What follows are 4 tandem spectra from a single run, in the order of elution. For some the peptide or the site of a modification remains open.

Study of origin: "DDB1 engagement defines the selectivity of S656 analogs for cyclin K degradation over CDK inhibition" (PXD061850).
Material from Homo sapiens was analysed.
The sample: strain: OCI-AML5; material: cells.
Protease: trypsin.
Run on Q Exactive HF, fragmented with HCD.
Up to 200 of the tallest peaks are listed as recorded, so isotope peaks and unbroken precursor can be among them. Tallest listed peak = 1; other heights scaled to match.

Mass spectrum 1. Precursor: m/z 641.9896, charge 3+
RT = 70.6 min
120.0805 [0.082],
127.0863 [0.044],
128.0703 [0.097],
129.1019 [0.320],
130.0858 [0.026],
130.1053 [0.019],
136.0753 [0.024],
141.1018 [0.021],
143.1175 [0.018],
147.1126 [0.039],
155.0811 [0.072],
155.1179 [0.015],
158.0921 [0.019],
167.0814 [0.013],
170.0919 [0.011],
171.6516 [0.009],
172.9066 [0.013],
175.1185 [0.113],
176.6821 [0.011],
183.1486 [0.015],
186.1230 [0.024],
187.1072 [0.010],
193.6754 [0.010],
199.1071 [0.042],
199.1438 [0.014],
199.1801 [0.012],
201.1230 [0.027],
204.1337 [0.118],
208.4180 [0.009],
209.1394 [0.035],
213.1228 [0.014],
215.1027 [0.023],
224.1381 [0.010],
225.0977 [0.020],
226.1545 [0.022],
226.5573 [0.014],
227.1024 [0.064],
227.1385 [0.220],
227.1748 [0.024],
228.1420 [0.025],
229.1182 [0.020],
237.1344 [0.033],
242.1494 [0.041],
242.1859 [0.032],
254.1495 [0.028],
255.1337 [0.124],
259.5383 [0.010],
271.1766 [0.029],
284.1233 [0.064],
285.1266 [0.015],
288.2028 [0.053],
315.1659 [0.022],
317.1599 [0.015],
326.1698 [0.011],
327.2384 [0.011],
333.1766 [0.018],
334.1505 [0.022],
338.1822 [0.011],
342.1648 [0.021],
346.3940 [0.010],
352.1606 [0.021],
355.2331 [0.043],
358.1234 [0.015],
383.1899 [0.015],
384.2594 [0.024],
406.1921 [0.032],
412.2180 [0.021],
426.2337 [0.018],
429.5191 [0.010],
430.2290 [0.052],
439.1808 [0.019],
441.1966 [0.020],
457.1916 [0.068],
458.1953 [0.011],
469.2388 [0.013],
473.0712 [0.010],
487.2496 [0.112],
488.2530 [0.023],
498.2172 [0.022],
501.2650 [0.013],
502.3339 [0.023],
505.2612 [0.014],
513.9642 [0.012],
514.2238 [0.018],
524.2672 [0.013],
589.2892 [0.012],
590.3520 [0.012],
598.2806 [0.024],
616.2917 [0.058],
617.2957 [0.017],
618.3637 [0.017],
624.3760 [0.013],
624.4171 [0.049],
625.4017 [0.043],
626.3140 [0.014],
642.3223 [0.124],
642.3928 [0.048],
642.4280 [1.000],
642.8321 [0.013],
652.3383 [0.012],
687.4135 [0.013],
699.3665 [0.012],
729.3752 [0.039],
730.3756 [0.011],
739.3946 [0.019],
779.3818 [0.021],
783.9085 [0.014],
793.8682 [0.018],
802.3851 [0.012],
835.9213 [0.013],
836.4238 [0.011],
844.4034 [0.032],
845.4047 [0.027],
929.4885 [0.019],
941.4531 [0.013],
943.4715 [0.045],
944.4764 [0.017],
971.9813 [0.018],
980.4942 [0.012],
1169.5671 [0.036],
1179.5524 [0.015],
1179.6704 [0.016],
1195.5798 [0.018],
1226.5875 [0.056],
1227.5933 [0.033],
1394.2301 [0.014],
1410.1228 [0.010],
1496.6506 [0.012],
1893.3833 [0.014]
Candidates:
  [Delta:H(2)C(2)]-VESDLKGPEVDIEGPEGK (confidence 0.90)
Monoisotopic mass: 1922.9473 Da
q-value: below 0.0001
Identified fragments: y1-H2O (129.10); y1-NH3 (130.09); y1-H2O M+1 (130.11); y1 (147.11); y2-H2O (186.12); y2-NH3 (187.11); y2 (204.13); a2 (227.14); a2 M+1 (228.14); b2 (255.13); internal GPE (284.12); internal GPE M+1 (285.13); y3-H2O (315.17); internal PEV (326.17); y3 (333.18); b3 (342.16); internal GPEV (383.19); y4-H2O (412.22); y4 (430.23); b4-H2O (439.18); internal PEVD (441.20); b4 (457.19); b4 M+1 (458.20); y5-H2O (469.24); y5 (487.25); y5 M+1 (488.25); b11-H2O++ (589.29); y6-H2O (598.28); y6 (616.29); y6 M+1 (617.30); y7 (729.38); y7 M+1 (730.38); y8 (844.40); y8 M+1 (845.40); y9 (943.47); y9 M+1 (944.48); y11 (1169.57); b11 (1195.58); y12 (1226.59); y12 M+1 (1227.59)

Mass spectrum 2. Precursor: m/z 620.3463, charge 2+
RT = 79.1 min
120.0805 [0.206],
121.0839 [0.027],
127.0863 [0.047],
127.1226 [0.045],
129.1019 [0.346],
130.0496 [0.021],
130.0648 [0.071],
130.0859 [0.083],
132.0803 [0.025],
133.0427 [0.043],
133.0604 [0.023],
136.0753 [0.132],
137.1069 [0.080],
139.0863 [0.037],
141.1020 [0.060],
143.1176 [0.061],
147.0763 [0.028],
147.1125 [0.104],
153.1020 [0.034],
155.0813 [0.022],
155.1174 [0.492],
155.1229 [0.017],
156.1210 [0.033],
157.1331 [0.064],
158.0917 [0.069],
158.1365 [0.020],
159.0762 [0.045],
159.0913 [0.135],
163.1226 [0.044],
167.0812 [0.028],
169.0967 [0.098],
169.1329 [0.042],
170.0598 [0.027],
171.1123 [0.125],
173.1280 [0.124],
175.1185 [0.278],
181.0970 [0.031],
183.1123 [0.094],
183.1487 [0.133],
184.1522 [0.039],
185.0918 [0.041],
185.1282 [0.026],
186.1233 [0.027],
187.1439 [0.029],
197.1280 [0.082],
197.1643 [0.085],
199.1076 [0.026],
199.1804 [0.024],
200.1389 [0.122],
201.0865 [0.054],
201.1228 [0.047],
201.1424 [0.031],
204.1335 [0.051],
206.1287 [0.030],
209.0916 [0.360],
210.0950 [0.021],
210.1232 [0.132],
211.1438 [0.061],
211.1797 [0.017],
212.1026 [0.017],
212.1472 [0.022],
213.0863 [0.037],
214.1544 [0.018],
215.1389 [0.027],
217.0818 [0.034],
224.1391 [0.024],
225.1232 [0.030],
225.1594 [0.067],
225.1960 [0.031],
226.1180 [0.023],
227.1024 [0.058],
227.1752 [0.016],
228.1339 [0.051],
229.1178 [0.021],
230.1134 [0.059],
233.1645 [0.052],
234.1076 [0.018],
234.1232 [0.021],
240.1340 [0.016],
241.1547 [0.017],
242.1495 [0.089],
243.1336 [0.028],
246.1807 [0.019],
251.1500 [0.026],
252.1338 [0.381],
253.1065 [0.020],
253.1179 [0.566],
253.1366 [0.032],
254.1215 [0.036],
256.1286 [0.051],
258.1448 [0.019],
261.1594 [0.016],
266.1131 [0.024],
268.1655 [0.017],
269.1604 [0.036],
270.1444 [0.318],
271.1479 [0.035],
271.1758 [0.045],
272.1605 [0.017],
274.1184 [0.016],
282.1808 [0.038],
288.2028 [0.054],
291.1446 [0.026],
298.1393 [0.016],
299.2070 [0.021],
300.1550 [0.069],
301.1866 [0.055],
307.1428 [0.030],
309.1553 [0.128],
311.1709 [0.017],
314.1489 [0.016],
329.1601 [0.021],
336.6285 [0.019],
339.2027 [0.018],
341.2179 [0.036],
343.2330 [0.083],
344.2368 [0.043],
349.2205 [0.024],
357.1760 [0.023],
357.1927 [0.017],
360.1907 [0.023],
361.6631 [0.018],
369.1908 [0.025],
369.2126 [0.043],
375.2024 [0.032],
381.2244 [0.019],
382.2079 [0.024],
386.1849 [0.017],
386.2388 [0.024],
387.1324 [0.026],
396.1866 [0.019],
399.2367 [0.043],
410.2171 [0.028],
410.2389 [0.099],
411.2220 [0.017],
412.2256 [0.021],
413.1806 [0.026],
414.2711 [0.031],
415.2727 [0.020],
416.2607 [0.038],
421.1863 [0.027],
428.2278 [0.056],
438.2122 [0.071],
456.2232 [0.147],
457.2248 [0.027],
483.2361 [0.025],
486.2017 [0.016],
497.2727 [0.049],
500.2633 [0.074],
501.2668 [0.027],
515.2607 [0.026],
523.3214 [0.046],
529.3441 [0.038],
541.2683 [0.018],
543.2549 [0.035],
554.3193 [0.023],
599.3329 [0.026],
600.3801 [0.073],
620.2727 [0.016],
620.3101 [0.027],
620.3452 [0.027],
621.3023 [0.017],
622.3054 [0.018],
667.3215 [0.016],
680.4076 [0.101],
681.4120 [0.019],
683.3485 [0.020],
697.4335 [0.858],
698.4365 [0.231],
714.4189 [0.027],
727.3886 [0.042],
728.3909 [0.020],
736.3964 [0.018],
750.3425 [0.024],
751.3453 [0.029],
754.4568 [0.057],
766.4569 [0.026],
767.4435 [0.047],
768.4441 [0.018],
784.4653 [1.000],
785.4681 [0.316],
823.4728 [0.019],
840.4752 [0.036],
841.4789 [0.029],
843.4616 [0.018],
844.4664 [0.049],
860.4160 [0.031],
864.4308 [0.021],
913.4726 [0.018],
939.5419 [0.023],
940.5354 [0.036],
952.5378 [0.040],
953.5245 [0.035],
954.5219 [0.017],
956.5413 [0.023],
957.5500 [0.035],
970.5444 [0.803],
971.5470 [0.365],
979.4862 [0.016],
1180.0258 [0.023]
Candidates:
  [Delta:H(2)C(2)]-DKWSPALQIR (confidence 0.80)
Identified fragments: internal PA-CO (141.10); internal AL-CO (157.13); y1-NH3 (158.09); internal AL-CO M+1 (158.14); W immonium (159.09); internal SP-H2O (167.08); internal PA (169.10); y1 (175.12); internal SP (185.09); internal AL (185.13); a2 (242.15); b2-H2O (252.13); b2-NH3 (253.12); b2-H2O M+1 (253.14); b2-NH3 M+1 (254.12); internal SPA (256.13); b2 (270.14); b2 M+1 (271.15); y2-NH3 (271.18); internal WS (274.12); internal PAL (282.18); y2 (288.20); y6++ (349.22); internal SPAL (369.21); y3-NH3 (399.24); internal PALQ (410.24); y3 (416.26); a3 (428.23); b3-H2O (438.21); b3 (456.22); b3 M+1 (457.22); a4 (515.26); internal PALQI (523.32); y4 (529.34); b4 (543.25); y5 (600.38); precursor++ (620.35); y6-NH3 (680.41); y6-NH3 M+1 (681.41); y6 (697.43); y6 M+1 (698.44); y7-H2O (766.46); y7-NH3 (767.44); y7-NH3 M+1 (768.44); y7 (784.47); y7 M+1 (785.47); y8-H2O (952.54); y8-NH3 (953.52); y8-NH3 M+1 (954.52); y8 (970.54); y8 M+1 (971.55)

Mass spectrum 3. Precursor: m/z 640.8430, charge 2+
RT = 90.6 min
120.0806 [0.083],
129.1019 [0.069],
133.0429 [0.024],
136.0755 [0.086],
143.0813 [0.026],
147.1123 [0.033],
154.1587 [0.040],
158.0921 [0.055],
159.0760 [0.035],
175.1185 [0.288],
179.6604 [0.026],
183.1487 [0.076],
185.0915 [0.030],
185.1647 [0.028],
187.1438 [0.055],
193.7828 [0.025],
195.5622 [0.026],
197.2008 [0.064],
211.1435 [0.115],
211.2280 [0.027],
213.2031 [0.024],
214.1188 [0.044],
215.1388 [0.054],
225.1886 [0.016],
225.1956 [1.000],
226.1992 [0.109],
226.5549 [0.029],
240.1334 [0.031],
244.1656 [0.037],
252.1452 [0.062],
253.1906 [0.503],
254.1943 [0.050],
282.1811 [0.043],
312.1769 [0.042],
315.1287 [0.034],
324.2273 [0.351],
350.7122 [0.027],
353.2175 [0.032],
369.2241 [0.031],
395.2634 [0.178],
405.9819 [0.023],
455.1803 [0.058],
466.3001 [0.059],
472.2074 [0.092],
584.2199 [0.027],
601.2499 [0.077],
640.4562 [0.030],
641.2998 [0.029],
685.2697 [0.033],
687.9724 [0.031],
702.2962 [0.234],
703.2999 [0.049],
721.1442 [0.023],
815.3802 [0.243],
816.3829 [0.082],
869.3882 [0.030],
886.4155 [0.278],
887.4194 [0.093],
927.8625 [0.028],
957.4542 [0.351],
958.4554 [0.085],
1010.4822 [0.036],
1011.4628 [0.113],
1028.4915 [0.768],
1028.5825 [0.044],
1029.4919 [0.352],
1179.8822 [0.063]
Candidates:
  [Delta:H(2)C(2)]-ILAAALTEC[Carbamidomethyl]HR (confidence 0.85)
Monoisotopic mass: 1279.6707 Da
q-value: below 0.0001
Identified fragments: C(cam) immonium (133.04); internal AA (143.08); y1-NH3 (158.09); y1 (175.12); internal LT-CO (187.14); internal AAA (214.12); internal LT (215.14); a2 (225.20); a2 M+1 (226.20); b2 (253.19); b2 M+1 (254.19); y2 (312.18); b3 (324.23); b4 (395.26); y3-NH3 (455.18); b5 (466.30); y3 (472.21); y4-NH3 (584.22); y4 (601.25); y5-NH3 (685.27); y5 (702.30); y5 M+1 (703.30); y6 (815.38); y6 M+1 (816.38); y7-NH3 (869.39); y7 (886.42); y7 M+1 (887.42); y8 (957.45); y8 M+1 (958.46); y9-H2O (1010.48); y9-NH3 (1011.46); y9 (1028.49); y9 M+1 (1029.49)

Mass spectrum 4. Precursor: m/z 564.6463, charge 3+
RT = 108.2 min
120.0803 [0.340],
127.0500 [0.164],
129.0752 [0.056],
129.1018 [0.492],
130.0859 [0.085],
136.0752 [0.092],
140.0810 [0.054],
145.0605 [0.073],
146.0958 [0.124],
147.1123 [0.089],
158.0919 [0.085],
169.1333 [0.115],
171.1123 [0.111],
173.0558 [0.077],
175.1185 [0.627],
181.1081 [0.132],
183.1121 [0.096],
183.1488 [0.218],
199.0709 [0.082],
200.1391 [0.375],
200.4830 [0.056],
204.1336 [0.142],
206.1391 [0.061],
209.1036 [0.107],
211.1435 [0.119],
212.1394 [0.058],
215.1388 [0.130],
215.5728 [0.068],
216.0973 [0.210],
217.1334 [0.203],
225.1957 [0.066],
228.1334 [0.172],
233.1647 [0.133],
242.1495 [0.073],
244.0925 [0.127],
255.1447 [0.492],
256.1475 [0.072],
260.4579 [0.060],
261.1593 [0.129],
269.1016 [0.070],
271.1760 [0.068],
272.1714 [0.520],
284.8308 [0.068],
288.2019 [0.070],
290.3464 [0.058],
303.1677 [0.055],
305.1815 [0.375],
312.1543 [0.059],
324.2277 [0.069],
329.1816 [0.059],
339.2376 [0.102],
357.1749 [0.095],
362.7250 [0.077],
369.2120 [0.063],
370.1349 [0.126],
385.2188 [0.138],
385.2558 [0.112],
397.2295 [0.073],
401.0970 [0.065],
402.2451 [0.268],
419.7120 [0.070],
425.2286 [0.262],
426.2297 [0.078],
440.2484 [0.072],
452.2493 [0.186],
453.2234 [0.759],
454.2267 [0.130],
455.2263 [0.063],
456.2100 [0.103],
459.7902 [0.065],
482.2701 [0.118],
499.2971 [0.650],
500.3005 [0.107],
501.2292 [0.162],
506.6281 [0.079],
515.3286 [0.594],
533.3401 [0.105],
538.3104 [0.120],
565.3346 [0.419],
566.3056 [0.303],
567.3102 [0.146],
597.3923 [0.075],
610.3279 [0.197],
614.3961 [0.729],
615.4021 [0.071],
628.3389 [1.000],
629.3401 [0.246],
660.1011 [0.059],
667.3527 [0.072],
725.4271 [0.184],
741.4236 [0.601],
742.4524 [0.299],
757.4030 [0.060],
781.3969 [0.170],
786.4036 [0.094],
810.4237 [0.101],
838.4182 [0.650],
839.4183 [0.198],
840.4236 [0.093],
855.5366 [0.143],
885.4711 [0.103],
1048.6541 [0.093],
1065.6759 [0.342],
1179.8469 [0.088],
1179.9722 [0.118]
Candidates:
  [Delta:H(2)C(2)]-AFAHITGGGLLENIPR (confidence 0.85)
Monoisotopic mass: 1690.9155 Da
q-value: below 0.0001
Identified fragments: F immonium (120.08); y1-NH3 (158.09); internal GL (171.11); y1 (175.12); internal AH-CO (181.11); internal IP-CO (183.15); internal NI-CO (200.14); internal AH (209.10); internal IP (211.14); internal IT (215.14); internal TGG (216.10); a2 (217.13); internal NI (228.13); internal EN (244.09); y2-NH3 (255.14); y2-NH3 M+1 (256.15); y2 (272.17); internal ITGG (329.18); internal LEN (357.17); y3 (385.26); b9++ (419.71); a4 (425.23); a4 M+1 (426.23); b4 (453.22); internal ENIP (454.23); internal ENIP M+1 (455.23); y4-NH3 (482.27); y4 (499.30); y4 M+1 (500.30); a5 (538.31); b5 (566.31); b5 M+1 (567.31); y5-H2O (610.33); y5 (628.34); y5 M+1 (629.34); b6 (667.35); y6 (741.42); b8 (781.40); a9 (810.42); b9 (838.42); b9 M+1 (839.42); b9 M+2 (840.42)